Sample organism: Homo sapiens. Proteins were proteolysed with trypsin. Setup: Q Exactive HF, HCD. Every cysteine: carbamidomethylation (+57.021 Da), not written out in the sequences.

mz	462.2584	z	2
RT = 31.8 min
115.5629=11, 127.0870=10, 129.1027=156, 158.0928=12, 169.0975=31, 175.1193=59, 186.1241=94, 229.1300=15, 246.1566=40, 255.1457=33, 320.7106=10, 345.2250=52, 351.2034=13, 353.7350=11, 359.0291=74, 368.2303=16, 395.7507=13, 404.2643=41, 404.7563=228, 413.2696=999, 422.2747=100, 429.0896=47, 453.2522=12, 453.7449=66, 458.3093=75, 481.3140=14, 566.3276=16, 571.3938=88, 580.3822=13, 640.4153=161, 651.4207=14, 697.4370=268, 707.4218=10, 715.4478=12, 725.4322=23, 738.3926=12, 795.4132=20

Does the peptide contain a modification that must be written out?
Yes. What should be reported: phosphorylation on S3.

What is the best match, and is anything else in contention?
KGS[Phospho]LLVAR
Probability: 0.99

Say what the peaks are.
{"158.0928": "y1-NH3", "169.0975": "b2-NH3", "175.1193": "y1", "186.1241": "b2", "229.1300": "y2-NH3", "246.1566": "y2", "255.1457": "b3-H3PO4", "320.7106": "y6-H3PO4^2+", "345.2250": "y3", "368.2303": "b4-H3PO4", "413.2696": "p-H3PO4^2+", "453.2522": "p-H2O^2+", "453.7449": "p-NH3^2+", "458.3093": "y4", "481.3140": "b5-H3PO4", "571.3938": "y5", "580.3822": "b6-H3PO4", "640.4153": "y6-H3PO4", "651.4207": "b7-H3PO4", "697.4370": "y7-H3PO4", "738.3926": "y6", "795.4132": "y7"}

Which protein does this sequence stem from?
V-type proton ATPase subunit S1 (ATP6AP1, Q15904), residues 380 to 387.